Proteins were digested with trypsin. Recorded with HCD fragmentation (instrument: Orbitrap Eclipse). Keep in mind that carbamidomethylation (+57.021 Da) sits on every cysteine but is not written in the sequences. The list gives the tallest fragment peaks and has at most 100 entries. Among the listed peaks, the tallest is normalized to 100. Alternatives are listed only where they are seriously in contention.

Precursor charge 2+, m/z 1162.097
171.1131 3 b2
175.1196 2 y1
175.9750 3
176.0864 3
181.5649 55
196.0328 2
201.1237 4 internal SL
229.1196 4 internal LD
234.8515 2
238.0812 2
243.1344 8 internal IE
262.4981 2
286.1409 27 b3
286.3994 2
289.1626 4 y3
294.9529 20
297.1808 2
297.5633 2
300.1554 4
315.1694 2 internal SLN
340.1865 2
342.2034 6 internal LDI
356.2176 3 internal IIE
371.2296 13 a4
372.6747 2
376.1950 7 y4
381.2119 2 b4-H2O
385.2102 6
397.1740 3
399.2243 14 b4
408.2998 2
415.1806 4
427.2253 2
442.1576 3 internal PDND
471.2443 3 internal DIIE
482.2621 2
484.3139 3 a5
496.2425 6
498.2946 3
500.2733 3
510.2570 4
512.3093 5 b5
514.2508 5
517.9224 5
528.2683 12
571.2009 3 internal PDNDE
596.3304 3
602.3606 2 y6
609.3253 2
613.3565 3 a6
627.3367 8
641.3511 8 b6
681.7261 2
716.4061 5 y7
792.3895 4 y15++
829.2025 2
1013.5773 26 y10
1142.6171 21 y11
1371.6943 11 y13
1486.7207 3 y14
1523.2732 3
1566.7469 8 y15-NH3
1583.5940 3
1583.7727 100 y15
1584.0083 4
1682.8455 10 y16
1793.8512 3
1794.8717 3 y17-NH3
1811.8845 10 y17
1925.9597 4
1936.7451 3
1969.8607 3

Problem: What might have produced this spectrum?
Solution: GLDIIEVPDNDEPSLNLLSGGR
Chance of being right: 99%

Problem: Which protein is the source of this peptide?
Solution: U3 small nucleolar RNA-associated protein 13 (UTP13, Q05946), residues 195 to 216.

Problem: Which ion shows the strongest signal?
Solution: m/z 1583.7727 is y15: the last 15 residues (PDNDEPSLNLLSGGR), charge 1+.

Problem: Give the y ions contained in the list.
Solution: y1, y3, y4, y6, y7, y10, y11, y13, y14, y15, y16 and y17.